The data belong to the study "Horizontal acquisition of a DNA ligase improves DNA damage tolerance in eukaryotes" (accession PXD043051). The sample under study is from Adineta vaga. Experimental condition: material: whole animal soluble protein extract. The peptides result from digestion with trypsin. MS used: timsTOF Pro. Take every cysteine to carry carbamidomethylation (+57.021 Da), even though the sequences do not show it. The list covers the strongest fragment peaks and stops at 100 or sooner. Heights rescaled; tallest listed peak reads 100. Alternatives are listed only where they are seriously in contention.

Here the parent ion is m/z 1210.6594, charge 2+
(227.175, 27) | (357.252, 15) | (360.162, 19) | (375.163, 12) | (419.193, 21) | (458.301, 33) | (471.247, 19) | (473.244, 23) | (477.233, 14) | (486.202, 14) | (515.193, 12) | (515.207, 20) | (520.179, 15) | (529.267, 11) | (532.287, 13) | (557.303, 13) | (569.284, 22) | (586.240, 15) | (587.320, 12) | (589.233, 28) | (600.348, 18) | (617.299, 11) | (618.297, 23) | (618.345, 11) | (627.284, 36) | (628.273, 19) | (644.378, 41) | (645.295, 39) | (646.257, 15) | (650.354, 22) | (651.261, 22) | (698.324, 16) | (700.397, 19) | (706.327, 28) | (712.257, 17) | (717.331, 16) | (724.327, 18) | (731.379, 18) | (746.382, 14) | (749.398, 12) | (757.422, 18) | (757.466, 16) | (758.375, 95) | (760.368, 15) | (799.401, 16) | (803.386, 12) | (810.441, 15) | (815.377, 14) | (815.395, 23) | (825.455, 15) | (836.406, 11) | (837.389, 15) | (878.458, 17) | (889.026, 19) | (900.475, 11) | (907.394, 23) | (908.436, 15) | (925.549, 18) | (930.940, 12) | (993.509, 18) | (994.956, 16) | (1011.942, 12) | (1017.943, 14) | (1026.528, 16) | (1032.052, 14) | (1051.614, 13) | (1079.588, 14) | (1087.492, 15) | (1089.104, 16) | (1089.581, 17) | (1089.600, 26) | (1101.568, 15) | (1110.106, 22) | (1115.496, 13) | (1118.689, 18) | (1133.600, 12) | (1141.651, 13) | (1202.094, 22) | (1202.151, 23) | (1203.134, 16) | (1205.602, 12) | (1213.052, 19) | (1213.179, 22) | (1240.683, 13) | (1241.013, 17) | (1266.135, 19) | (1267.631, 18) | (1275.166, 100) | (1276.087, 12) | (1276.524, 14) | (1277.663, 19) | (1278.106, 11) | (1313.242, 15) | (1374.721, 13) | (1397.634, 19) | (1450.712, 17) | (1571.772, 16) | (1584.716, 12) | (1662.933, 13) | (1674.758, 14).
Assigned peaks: y3 = 357.252, y4 = 458.301, y5 = 644.378, y6 = 757.466, y15 = 1662.933, y19 2+ = 1032.052, b6 = 645.295, b7 = 758.375, b8 = 815.395, b13 = 1267.631, y20-H2O 2+ = 1079.588, b6-H2O = 627.284, a6 = 617.299, p-NH3 2+ = 1202.151
Plausible peptides:
1. MIIGDDIGPLNAGPLWIWTPLK, fairly high, 90%
Chemical formula: C115H178N26O29S
Precursor mass error: +2.8 ppm
Backbone bonds with an ion: 9 of 21
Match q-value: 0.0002
Precursor neutral mass: 2419.304 Da